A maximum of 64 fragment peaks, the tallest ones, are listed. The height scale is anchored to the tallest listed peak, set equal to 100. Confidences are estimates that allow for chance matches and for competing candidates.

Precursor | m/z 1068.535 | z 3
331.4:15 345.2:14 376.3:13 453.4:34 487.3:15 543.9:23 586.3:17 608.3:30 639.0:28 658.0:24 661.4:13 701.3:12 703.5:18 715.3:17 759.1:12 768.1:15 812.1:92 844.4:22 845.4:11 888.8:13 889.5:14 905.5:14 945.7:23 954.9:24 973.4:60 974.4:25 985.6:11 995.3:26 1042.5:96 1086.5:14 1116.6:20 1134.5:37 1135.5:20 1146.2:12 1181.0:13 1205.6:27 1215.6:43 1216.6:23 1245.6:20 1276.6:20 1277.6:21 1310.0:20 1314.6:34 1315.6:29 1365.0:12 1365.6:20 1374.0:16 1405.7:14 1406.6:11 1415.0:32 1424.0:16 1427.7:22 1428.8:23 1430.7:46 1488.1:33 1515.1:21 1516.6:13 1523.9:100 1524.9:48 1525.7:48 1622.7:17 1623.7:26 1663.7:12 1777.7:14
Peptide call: [TMT6plex]-DIQEEELEVLLEEEAAGGDEDREK[TMT6plex] (99%)
Molecular formula: C129[13C]8H221N31[15N]2O54
Protein's organism: Homo sapiens
Residues the ladder does not order: G17-D19, E20-D21, R22-E23
Ions assigned:
ion	m/z
y1 +K[TMT6plex]	376.3
y3 +RE	661.4
y3 2+	331.4
y5 +ED	905.5
y5 2+	453.4
y8 +GGD	1134.5
y9 +A	1205.6
y10 +A	1276.6
y10 2+	639.0
y11 +E	1405.7
y11 2+	703.5
y12 2+ +E	768.1
y13 +E	1663.7
y14 2+ +L	888.8
y15 2+ +L	945.7
y16 2+ +V	995.3
y19 2+ +ELE	1181.0
y21 2+ +EE	1310.0
y22 2+ +Q	1374.0
b1 +[TMT6plex]-D	345.2
b3 +IQ	586.3
b4 +E	715.3
b5 +E	844.4
b6 +E	973.4
b7 +L	1086.5
b7 2+	543.9
b8 +E	1215.6
b9 +V	1314.6
b10 +L	1427.7
b23 2+	1415.0
y12-H2O	1516.6
y12-H2O 2+	759.1
b11-NH3	1523.9
y2-H2O or b6 2+	487.3
y8-H2O or y18 2+	1116.6
b5 isotope	845.4
b6 isotope	974.4
y8 isotope	1135.5
b8 isotope	1216.6
b9 isotope	1315.6
y11 isotope	1406.6
b10 isotope	1428.8
b11-NH3 isotope	1524.9

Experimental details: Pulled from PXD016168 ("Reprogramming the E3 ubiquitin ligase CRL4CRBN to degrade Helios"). Species of origin: Homo sapiens. Conditions of this sample: run type: fraction series; strain: Jurkat; material: cells; health: T-cell acute lymphoblastic leukemia cell line; time: 4 hours; tmt channels: vehicle (DMSO) x3, ALV1 1 µM, ALV2 1 µM; fraction: 1. Enzyme: trypsin. Fragmentation was carried out by CID, with Orbitrap Fusion Lumos as the instrument. MS2 resolution: low (0.5 m/z tolerance).